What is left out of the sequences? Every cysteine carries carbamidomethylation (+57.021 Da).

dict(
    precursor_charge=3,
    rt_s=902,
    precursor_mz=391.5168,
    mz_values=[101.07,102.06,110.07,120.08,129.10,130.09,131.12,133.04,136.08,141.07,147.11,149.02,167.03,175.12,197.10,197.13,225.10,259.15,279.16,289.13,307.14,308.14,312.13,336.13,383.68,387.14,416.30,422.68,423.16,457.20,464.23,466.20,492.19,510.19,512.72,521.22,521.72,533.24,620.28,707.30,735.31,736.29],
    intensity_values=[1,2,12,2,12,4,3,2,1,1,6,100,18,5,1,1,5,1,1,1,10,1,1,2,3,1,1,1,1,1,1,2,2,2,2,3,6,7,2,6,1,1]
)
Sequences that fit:
1. LQSHSSPECK (near certain, 99%)
Modified residues: only the fixed ones
Theoretical neutral mass: 1171.5292 Da
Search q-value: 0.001
From protein: Probable thioesterase PNKD (Pnkd, Q69ZP3)
Species: Mus musculus
Precursor neutral mass: 1171.529 Da
Residues the ladder does not order: L1-Q2, P7-E8
Matched peaks: 101.07 immonium Q, 102.06 immonium E, 110.07 immonium H, 129.10 y1-H2O, 130.09 y1-NH3, 133.04 immonium C(cam), 147.11 y1, 289.13 y2-H2O, 307.14 y2, 312.13 int SHS, 387.14 int PEC, 422.68 y7^2, 457.20 y8-H2O^2, 466.20 y8^2, 521.22 y9-H2O^2, 521.72 y9-NH3^2, 533.24 y4, 620.28 y5, 707.30 y6

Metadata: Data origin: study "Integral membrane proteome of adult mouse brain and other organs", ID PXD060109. The sample was obtained from Mus musculus. Recorded for this sample: genotype: wild type; material: kidney; extract: integral membrane fraction (carbonate-extracted); time: adult. The proteins underwent trypsin digestion.